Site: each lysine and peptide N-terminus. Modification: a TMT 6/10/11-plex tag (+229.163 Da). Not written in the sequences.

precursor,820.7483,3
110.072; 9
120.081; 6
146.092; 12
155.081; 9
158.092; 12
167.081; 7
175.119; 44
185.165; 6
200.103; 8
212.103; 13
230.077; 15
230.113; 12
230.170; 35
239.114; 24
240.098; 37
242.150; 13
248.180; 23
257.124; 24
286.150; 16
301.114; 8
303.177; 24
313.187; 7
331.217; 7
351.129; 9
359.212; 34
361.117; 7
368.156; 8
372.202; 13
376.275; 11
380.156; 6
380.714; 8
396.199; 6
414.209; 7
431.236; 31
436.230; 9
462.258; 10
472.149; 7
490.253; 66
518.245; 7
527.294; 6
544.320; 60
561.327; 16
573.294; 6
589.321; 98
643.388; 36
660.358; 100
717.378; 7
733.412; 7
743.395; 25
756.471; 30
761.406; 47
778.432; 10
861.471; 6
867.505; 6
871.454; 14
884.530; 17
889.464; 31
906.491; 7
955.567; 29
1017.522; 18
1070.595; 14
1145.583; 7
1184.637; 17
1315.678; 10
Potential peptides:
* EMVATQQQMNDAQLVLQQR: confident
Mods: only the fixed ones
Precursor error: -9.5 ppm
Backbone bonds with an ion: 18 of 18
Protein's organism: Equus caballus
Precursor neutral mass: 2459.223 Da
Assignments:
  175.119 y1 +R
  303.177 y2 +Q
  431.236 y3 +Q
  544.320 y4 +L
  643.388 y5 +V
  756.471 y6 +L
  884.530 y7 +Q
  955.567 y8 +A
  1070.595 y9 +D
  1184.637 y10 +N
  1315.678 y11 +M
  359.212 b1 +E
  490.253 b2 +M
  589.321 b3 +V
  660.358 b4 +A
  761.406 b5 +T
  889.464 b6 +Q
  1017.522 b7 +Q
  1145.583 b8 +Q
  158.092 y1-NH3
  286.150 y2-NH3
  414.209 y3-NH3
  527.294 y4-NH3
  867.505 y7-NH3
  743.395 b5-H2O
  871.454 b6-H2O
  331.217 a1
  462.258 a2
  561.327 a3
  733.412 a5
  861.471 a6
  200.103 internal AQ
  212.103 internal TQ-H2O
  230.077 internal ND
  230.113 internal TQ
  242.150 internal QL
  257.124 internal QQ
  301.114 internal NDA
  313.187 internal AQL
  361.117 internal MND
  230.170 intact tag

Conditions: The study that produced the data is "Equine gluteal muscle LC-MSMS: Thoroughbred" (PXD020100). Derived from Equus caballus. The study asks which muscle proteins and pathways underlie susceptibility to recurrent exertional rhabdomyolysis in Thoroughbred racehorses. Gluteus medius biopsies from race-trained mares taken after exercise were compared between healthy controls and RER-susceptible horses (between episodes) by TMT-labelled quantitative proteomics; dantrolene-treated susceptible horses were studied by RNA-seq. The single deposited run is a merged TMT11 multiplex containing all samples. The digesting enzyme was trypsin. Source instrument: Q Exactive HF.